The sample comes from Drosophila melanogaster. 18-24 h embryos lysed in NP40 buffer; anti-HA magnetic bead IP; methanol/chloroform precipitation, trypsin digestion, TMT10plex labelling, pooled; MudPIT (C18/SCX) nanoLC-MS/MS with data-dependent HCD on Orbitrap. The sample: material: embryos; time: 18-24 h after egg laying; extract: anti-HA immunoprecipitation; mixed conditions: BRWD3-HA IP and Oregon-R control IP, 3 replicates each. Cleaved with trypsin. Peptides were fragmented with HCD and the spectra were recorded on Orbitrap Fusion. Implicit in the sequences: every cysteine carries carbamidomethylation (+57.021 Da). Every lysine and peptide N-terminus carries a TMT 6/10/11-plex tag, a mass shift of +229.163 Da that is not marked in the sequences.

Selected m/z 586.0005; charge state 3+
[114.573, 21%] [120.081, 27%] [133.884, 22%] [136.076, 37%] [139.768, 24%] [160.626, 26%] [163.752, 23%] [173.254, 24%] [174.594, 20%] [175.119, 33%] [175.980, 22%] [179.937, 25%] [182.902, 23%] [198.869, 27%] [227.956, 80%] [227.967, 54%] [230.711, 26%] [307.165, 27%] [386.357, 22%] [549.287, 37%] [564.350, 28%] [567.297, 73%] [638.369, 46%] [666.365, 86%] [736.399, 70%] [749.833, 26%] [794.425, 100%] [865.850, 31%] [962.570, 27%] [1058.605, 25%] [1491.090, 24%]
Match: YSSVQLLGDLLYR, firm, 99%
PTMs: only the fixed ones
Theoretical neutral mass: 1754.9770 Da
Precursor error: +1.5 ppm
Explained intensity: 47%
Protein: Lethal (3) 80Fj, isoform A (l(3)80Fj, Q7PLL6)
Organism: Drosophila melanogaster
Precursor neutral mass: 1754.980 Da
Labelled peaks: 136.076 [imm. Y] | 175.119 [y1] | 549.287 [b3-H2O] | 564.350 [y4] | 567.297 [b3] | 638.369 [a4] | 666.365 [b4] | 736.399 [y6] | 794.425 [b5] | 962.570 [y8]